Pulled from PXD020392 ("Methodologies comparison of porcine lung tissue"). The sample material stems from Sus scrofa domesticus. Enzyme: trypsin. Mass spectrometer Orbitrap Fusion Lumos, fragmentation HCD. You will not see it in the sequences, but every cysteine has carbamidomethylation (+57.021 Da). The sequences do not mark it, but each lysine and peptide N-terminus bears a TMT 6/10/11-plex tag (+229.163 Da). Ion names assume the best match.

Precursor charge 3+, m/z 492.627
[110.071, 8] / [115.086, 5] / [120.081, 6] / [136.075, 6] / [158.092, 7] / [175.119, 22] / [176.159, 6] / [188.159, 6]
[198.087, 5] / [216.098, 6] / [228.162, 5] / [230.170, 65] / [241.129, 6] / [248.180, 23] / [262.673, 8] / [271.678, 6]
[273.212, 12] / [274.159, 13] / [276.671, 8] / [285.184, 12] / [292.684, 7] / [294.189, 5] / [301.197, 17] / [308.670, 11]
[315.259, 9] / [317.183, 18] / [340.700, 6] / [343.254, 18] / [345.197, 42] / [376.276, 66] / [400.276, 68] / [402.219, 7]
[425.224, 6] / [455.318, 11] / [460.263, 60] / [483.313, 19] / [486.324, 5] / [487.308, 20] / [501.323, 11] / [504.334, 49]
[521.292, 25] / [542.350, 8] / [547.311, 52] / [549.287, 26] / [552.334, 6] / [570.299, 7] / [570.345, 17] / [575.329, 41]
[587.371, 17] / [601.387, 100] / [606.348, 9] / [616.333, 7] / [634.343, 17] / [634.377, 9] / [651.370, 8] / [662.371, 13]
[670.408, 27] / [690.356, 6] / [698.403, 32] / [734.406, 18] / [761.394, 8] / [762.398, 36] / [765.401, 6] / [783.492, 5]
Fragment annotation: y1 = 376.276; y2 = 504.334; y3 = 601.387; y3(2+) = 301.197; b1 = 343.254; b2 = 400.276; b3 = 547.311; b4 = 634.343; b5 = 762.398; y2-18 = 486.324; y2-17 = 487.308; y3-17(2+) = 292.684; b3-64 = 483.313; b4-64 = 570.345; b4-18 = 616.333; b5-64 = 698.403; a1 = 315.259; a4 = 606.348; a5 = 734.406; intact tag = 230.170
Proposed sequence: LGM(ox)SQIPQK
Confidence: confident
Mods: oxidation on M3
Chemical formula: C59[13C]8H116N14[15N]2O18S
Explained intensity: 53%
Bonds covered: 8 of 8
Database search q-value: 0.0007
Precursor neutral mass: 1474.859 Da
Residues whose order the peaks leave open: none